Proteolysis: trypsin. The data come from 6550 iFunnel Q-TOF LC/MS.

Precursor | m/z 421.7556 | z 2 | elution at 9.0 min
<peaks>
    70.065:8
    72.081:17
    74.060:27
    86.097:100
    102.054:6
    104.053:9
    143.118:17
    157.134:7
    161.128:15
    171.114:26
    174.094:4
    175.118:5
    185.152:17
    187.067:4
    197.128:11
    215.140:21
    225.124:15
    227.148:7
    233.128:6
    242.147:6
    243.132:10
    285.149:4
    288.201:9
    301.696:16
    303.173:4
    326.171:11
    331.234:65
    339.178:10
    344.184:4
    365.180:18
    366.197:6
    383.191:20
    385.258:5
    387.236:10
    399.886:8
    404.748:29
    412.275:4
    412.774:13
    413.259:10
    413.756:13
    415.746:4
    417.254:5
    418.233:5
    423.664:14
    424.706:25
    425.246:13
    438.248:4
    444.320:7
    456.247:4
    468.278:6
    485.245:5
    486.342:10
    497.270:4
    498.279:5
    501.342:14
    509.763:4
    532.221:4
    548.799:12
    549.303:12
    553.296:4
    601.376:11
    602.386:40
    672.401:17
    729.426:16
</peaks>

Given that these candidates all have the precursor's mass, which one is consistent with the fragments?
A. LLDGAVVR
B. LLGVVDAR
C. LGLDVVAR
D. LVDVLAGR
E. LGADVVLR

E, LGADVVLR.

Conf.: 99%
Identified fragments:
m/z 86.097: immonium L/I
m/z 171.114: b2
m/z 143.118: a2
m/z 672.401: y6
m/z 72.081: immonium V
m/z 729.426: y7
m/z 601.376: y5
m/z 486.342: y4
m/z 288.201: y2
m/z 242.147: b3
m/z 175.118: y1
m/z 456.247: b5